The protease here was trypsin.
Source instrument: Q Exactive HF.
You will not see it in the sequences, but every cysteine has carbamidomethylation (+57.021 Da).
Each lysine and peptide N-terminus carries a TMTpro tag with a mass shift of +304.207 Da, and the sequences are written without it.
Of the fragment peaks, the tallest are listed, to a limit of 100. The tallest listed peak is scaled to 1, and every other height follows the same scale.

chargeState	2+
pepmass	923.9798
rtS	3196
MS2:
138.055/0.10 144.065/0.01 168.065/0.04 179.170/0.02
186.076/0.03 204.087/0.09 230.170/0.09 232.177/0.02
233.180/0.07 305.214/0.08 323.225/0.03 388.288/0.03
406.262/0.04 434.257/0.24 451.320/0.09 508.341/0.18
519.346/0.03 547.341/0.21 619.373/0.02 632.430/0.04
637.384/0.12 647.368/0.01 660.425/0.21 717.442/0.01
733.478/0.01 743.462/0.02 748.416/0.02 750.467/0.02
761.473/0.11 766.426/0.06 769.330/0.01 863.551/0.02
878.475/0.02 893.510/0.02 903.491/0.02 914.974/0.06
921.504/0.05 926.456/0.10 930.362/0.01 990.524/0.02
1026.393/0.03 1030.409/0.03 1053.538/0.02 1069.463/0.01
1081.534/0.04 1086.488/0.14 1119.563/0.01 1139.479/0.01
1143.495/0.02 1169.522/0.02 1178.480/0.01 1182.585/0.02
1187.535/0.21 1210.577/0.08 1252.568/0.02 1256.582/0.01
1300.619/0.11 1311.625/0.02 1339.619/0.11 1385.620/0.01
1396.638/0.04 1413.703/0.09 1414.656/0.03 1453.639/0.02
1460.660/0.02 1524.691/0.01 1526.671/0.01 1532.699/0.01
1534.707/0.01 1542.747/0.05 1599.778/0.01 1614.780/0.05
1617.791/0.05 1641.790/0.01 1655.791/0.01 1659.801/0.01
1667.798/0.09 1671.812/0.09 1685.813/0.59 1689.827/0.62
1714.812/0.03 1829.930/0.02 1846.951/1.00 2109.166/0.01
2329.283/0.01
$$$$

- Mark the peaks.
  451.32 y1 +K, 508.34 y2 +G, 637.38 y3 +E, 766.43 y4 +E, 926.46 y5 +C, 1086.49 y6 +C, 1187.54 y7 +T, 1300.62 y8 +L, 1413.70 y9 +L, 434.26 b1 +E, 547.34 b2 +L, 660.43 b3 +L, 761.47 b4 +T, 921.50 b5 +C, 1081.53 b6 +C, 1210.58 b7 +E, 1339.62 b8 +E, 1396.64 b9 +G, 619.37 y3-H2O, 748.42 y4-H2O, 1069.46 y6-NH3, 1169.52 y7-H2O, 743.46 b4-H2O, 903.49 b5-H2O, 406.26 a1, 519.35 a2, 632.43 a3, 733.48 a4, 893.51 a5, 1053.54 a6, 1182.59 a7, 1311.63 a8, 914.97 p-H2O++, 1846.95 p, 305.21 tag ion

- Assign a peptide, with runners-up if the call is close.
  ELLTCCEEGK
Assignment confidence: secure, 99%

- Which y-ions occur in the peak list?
  y1, y2, y3, y4, y5, y6, y7, y8 and y9.

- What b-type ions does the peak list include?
  b1, b2, b3, b4, b5, b6, b7, b8 and b9.

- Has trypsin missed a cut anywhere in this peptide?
  No missed sites.